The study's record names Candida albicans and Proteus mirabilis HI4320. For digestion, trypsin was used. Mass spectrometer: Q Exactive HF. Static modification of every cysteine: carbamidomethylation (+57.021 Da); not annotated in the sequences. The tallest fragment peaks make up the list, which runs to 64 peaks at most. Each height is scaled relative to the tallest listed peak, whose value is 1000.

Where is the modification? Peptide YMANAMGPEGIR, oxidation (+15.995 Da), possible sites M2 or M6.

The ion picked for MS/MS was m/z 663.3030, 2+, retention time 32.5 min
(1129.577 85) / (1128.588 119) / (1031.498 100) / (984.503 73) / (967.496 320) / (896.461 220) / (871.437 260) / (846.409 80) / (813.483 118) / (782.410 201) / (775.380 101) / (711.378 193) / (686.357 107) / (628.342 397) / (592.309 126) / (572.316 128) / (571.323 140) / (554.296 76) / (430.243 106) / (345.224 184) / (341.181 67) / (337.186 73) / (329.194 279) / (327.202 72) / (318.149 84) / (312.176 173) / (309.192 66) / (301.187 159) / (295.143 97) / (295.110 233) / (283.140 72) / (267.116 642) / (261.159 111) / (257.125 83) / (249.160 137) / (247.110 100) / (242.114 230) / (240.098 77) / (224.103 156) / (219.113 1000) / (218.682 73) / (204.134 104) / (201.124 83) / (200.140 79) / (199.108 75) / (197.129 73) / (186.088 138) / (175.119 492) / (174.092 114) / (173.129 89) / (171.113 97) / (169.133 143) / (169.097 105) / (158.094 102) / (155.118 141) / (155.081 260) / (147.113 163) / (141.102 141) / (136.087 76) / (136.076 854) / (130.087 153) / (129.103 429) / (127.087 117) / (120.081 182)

The location is M6: YMANAM(ox)GPEGIR. Putting the modification on M6 matches b2 at 295.110, y7 at 775.380 and y10 at 1031.498; putting it on M2 does not.

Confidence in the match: secure
Explained peaks: 136.076: imm Y; 158.094: y1-NH3; 175.119: y1; 257.125: ANA internal; 267.116: a2; 295.110: b2; 345.224: y3; 554.296: y5-NH3; 571.323: y5; 628.342: y6; 711.378: y7-CH4SO; 775.380: y7; 846.409: y8; 896.461: y9-CH4SO; 967.496: y10-CH4SO; 1031.498: y10